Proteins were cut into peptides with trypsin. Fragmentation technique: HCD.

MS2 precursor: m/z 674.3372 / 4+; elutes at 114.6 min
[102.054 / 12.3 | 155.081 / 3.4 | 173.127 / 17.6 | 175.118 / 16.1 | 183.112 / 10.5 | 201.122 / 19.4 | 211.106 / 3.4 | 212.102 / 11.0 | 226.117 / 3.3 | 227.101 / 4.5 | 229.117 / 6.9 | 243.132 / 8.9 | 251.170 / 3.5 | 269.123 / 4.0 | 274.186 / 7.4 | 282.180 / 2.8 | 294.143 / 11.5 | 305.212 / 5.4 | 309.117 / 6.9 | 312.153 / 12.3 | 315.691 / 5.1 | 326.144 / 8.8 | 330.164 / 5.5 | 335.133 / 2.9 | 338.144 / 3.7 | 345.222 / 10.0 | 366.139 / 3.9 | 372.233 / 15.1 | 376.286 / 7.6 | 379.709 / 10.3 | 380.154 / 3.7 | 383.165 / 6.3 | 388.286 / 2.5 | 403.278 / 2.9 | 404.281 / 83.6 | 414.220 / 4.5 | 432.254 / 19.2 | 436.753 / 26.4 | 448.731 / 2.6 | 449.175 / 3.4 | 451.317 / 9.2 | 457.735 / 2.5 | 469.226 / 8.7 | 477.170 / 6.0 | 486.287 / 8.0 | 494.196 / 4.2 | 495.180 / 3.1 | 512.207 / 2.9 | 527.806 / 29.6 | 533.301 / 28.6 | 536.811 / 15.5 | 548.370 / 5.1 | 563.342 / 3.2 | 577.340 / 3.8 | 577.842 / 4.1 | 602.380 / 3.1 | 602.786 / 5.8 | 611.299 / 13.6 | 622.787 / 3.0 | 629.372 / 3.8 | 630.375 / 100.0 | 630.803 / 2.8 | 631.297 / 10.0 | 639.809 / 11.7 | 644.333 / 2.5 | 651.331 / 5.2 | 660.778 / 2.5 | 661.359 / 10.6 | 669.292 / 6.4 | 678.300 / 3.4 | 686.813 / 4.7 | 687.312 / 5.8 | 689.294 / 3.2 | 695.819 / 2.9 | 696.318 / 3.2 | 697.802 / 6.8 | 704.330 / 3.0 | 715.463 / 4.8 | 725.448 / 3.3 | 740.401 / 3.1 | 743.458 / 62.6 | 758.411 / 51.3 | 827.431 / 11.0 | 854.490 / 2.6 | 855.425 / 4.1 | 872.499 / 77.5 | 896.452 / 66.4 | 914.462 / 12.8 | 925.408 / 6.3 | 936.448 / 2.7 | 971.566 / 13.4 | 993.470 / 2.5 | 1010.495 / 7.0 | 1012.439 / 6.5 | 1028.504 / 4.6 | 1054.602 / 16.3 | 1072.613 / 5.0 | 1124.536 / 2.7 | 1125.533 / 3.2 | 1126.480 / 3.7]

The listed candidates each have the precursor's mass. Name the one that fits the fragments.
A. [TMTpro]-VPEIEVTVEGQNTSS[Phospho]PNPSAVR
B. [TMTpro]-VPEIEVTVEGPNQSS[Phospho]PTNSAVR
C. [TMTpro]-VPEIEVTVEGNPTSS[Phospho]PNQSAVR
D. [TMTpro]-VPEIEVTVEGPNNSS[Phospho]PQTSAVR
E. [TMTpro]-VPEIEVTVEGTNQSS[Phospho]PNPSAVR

D, that is, [TMTpro]-VPEIEVTVEGPNNSS[Phospho]PQTSAVR.

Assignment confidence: confident
What each peak is: 630.38 b3, 404.28 b1, 872.50 b5, 743.46 b4, 758.41 y7, 533.30 y5, 201.12 internal VT, 432.25 y4, 173.13 internal VT-CO, 1054.60 b7-H2O, 175.12 y1, 971.57 b6, 914.46 y9-H3PO4, 312.15 internal EVT-H2O, 102.05 immonium E, 212.10 internal PN, 827.43 y8-H3PO4, 661.36 y6, 183.11 internal VT-H2O, 379.71 y7 2+, 345.22 y3, 243.13 internal EI, 326.14 internal PNN, 469.23 internal PEIE, 376.29 a1, 274.19 y2, 229.12 internal EV, 697.80 y13 2+, 1012.44 y9, 669.29 y12 2+, 383.17 internal GPNN, 925.41 y8, 330.16 internal EVT, 305.21 whole tag, 1072.61 b7, 715.46 a4, 1028.50 y10-H3PO4, 227.10 internal PE, 414.22 y8-H3PO4 2+, 269.12 internal GPN, 1126.48 y10, 211.11 internal EV-H2O, 155.08 internal GP, 725.45 b4-H2O, 226.12 internal PQ, 689.29 y13-NH3 2+, 602.38 a3, 740.40 y7-H2O, 854.49 b5-H2O, 457.74 y9-H3PO4 2+, 644.33 y6-NH3, 660.78 y12-NH3 2+